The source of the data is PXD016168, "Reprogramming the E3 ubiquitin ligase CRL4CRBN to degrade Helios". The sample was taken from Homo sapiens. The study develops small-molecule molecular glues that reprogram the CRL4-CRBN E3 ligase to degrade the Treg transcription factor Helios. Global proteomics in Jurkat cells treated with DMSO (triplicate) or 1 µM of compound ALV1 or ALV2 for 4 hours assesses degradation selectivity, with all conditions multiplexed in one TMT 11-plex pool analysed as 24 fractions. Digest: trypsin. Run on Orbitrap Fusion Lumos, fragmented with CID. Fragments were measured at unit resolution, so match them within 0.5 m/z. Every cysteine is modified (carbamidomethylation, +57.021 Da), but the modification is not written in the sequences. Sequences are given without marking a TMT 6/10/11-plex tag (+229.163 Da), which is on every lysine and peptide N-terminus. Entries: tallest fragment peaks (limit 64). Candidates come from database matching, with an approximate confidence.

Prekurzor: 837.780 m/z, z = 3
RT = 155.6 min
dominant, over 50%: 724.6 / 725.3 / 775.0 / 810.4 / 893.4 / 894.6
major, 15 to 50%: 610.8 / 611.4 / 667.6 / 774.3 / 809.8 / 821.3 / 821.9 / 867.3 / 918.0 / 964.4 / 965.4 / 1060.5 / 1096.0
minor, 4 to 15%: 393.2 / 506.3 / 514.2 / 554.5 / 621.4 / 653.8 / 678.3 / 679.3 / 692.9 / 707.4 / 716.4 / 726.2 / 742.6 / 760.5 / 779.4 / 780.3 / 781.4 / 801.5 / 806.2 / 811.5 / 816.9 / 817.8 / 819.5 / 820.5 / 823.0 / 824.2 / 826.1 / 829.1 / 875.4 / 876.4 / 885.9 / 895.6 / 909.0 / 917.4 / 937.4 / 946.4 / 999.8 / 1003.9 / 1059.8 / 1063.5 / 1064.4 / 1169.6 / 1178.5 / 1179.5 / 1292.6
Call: M(ox)HPLPGTQLLDVAGGTGDIAFR
Assignment confidence: firm, 99%
Other possibilities: none close
Modifications: oxidation on M1
Formula: C108[13C]4H180N29[15N]O33S
Calculated mass: 2510.3154 Da
Share of listed intensity explained: 59%
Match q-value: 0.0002
Neutral mass: 2510.318 Da
Order not fixed by the main ion series: M1-H2, P3-L4, G6-L9
Interpreted peaks: 393.2 -> y3, 506.3 -> y4, 514.2 -> b2, 610.8 -> b9 2+, 621.4 -> y5, 667.6 -> b10 2+, 678.3 -> y6, 725.3 -> b11 2+, 774.3 -> b12 2+, 779.4 -> y7, 780.3 -> y7 isotope, 810.4 -> b13 2+, 821.3 -> b5, 867.3 -> b15 2+, 875.4 -> y9-H2O, 893.4 -> y9, 894.6 -> y18 2+, 917.4 -> b16 2+, 946.4 -> y10-H2O or b17 2+, 964.4 -> y10, 1003.9 -> b18 2+, 1060.5 -> b19 2+, 1063.5 -> y11, 1096.0 -> b20 2+, 1169.6 -> b21 2+, 1178.5 -> y12, 1179.5 -> y12 isotope